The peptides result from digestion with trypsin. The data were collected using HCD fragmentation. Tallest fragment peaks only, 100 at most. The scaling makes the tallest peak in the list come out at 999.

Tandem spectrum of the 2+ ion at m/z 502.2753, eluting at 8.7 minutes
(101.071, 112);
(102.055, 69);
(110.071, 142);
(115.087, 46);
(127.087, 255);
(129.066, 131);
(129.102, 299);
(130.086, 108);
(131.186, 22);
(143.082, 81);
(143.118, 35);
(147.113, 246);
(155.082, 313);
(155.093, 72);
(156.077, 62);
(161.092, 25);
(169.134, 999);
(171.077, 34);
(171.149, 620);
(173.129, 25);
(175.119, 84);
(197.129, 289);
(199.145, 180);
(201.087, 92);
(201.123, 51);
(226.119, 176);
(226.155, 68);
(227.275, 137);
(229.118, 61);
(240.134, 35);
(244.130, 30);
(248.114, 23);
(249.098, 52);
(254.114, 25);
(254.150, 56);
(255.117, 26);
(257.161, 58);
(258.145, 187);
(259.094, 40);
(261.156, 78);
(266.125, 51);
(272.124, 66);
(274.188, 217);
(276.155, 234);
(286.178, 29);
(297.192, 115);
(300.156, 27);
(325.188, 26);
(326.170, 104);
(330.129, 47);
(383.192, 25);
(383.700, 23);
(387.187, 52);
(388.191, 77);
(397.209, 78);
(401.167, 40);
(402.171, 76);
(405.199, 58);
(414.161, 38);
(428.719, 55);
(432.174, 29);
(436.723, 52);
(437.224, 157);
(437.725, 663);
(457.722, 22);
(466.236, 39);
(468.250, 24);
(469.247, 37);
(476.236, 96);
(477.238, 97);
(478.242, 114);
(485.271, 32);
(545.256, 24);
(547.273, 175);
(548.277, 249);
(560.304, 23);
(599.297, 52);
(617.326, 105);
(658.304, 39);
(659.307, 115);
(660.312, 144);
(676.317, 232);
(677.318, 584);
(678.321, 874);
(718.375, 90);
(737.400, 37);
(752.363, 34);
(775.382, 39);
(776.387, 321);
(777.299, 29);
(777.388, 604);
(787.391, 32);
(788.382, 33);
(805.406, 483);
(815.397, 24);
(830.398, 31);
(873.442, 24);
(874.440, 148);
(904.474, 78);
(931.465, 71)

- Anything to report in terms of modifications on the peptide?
  No, none.

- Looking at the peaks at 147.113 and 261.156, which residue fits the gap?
  The gap comes to 114.043. The residue that fits is asparagine (N), residue mass 114.043.

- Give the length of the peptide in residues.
  Length: 10 residues.

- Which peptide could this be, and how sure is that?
  VVSTGGELNK [0.99]

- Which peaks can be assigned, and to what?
  - 102.055: E immonium
- 129.102: y1-H2O
- 130.086: y1-NH3
- 147.113: y1
- 171.149: a2
- 199.145: b2
- 244.130: y2-NH3
- 261.156: y2
- 286.178: b3
- 485.271: y4-H2O
- 560.304: y5
- 617.326: y6
- 718.375: y7
- 787.391: y8-H2O
- 788.382: y8-NH3
- 805.406: y8
- 904.474: y9

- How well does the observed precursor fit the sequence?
  The computed m/z is 502.2746; the error is therefore +1.5 ppm.